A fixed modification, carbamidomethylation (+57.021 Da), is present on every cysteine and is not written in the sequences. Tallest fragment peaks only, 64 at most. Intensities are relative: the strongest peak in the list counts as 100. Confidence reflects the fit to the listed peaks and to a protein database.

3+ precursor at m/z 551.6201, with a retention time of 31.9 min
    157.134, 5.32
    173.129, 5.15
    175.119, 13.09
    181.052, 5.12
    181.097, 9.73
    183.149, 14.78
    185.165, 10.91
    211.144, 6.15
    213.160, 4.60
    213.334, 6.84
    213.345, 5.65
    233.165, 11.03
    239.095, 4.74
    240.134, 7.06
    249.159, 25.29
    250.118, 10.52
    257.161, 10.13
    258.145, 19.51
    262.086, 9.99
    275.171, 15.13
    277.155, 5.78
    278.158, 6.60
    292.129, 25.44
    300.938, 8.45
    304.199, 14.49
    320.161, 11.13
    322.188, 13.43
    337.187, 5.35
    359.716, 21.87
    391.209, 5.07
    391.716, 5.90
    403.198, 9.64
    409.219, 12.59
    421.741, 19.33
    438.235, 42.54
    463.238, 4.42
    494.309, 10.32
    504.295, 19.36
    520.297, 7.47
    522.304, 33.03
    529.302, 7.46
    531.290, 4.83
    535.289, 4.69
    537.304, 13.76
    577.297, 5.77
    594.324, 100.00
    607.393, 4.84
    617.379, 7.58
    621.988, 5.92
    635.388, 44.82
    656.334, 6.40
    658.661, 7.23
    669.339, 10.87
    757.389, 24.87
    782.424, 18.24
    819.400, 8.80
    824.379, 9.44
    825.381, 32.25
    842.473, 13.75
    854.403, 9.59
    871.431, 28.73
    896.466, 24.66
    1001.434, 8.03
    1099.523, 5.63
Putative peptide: LAHSLIM[Oxidation]NYGVYQK (0.99)
Modifications: oxidation on M7; Elemental formula: C75H117N19O21S; Theoretical neutral mass: 1651.8392 Da; Matched intensity: 60%; Backbone bonds with an ion: 10 of 13; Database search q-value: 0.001; Residues whose order the peaks leave open: L1-H3, Q13-K14
Marked peaks:
- y2, 275.171
- y3, 438.235
- y4, 537.304
- y5, 594.324
- y6, 757.389
- y7, 871.431
- b3, 322.188
- b4, 409.219
- b5, 522.304
- b6, 635.388
- b7, 782.424
- b7++, 391.716
- b8, 896.466
- y2-H2O, 257.161
- y2-NH3, 258.145
- y5-NH3, 577.297
- y7-NH3, 854.403
- y8-NH3, 1001.434
- b4-H2O, 391.209
- b5-H2O, 504.295
- b6-H2O, 617.379
- b10-NH3, 1099.523
- a2, 157.134
- a5, 494.309
- a6, 607.393
- int. M[Oxidation]N, 262.086
- int. YQ, 292.129
- int. YGV, 320.161

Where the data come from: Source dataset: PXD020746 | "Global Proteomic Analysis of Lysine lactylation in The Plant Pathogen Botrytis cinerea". Conditions of this sample: organism: Botrytis cinerea; strain: B05.10; material: mycelium; genotype: wild type; medium: YEPD; extract: anti-lactyllysine enriched tryptic peptides. The proteins were cleaved with trypsin. Fragmentation by HCD; spectra measured on Q Exactive HF.